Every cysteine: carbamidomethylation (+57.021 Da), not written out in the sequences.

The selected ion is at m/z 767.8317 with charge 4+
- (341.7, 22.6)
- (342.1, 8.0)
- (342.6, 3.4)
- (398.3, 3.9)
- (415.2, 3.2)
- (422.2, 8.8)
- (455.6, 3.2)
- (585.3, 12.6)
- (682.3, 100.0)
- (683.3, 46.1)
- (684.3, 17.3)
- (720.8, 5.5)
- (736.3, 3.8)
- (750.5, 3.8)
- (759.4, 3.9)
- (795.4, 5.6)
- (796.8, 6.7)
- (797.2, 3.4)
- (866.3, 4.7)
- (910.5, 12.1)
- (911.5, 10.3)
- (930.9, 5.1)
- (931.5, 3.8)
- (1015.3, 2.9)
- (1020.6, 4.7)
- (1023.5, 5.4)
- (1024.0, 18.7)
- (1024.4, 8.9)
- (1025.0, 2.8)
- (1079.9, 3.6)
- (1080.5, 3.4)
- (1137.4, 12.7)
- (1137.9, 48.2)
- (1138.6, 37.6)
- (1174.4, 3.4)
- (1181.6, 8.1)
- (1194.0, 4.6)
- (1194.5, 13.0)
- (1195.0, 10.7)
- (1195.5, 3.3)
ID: SFECDGDTYVLDKAEEEGIDLPYSCR, probability 90%
Modifications: only the fixed ones; Chemical formula: C130H194N32O50S2; Calculated monoisotopic mass: 3067.3063 Da; Backbone bonds with an ion: 7 of 25; Organism: Prymnesium parvum; Measured neutral mass: 3067.298 Da; Order taken from the database: S1-V10, L11-E16, E17-I19, S24-R26
Peak identities:
- 341.7: y5++
- 398.3: y6++
- 422.2: y3
- 585.3: y4
- 682.3: y5
- 683.3: y5 isotope
- 795.4: y6
- 910.5: y7
- 930.9: b16++
- 1137.9: b20++
- 1174.4: b10
- 1194.5: b21++

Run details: Origin (species): Prymnesium parvum. The digestion used trypsin. Recorded with CID fragmentation (instrument: Orbitrap Fusion). Fragments were measured at unit resolution, so match them within 0.5 m/z.